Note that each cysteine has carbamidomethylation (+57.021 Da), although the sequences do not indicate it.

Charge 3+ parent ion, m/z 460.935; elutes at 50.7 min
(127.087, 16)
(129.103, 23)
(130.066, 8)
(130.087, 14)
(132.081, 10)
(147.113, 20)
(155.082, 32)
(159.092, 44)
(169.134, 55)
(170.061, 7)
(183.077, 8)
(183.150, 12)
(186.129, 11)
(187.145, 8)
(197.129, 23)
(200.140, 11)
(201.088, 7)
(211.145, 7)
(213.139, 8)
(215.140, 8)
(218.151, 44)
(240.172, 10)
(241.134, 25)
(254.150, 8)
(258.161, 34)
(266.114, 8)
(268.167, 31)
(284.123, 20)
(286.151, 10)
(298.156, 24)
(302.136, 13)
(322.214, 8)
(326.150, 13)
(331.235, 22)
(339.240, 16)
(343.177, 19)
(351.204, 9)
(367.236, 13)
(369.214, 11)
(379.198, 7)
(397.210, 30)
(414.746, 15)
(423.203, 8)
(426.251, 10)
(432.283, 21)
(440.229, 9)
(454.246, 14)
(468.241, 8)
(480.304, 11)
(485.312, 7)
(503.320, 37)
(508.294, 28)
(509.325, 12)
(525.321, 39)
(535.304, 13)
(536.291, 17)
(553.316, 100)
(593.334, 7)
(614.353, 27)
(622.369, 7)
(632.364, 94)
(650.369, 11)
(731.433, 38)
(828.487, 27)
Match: WVGPLPVEATLAK
Probability correct: 0.99
PTMs: none; Molecular formula: C66H105N15O17; Monoisotopic mass: 1379.7813 Da; Matched intensity: 76%; Backbone bonds with an ion: 10 of 12; From protein: Peptidylprolyl isomerase domain and WD repeat-containing protein 1 (PPWD1, Q96BP3); Location: 50-62; Stretches of unproven order: W1-G3
Identified fragments:
y1: 147.113
y2: 218.151
y3: 331.235
y4: 432.283
y5: 503.320
y6: 632.364
y7: 731.433
y8: 828.487
y8 2+: 414.746
b3: 343.177
b4: 440.229
b5: 553.316
b6: 650.369
y1-H2O: 129.103
y1-NH3: 130.087
y2-H2O: 200.140
y5-H2O: 485.312
y6-H2O: 614.353
b5-H2O: 535.304
a2: 258.161
a5: 525.321
a6: 622.369
internal GP-CO: 127.087
internal GP: 155.082
internal PV-CO: 169.134
internal EA-H2O: 183.077
internal PL-CO: 183.150
internal TL-CO: 187.145
internal PV: 197.129
internal EA: 201.088
internal PL: 211.145
internal TL: 215.140
internal VGP: 254.150
internal GPL: 268.167
internal EAT-H2O: 284.123
internal EAT: 302.136
internal VGPL: 367.236
internal PVEA: 397.210
immonium W: 159.092

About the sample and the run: The biological material was derived from Homo sapiens. Digestion was done with trypsin. The experiment used HCD for fragmentation.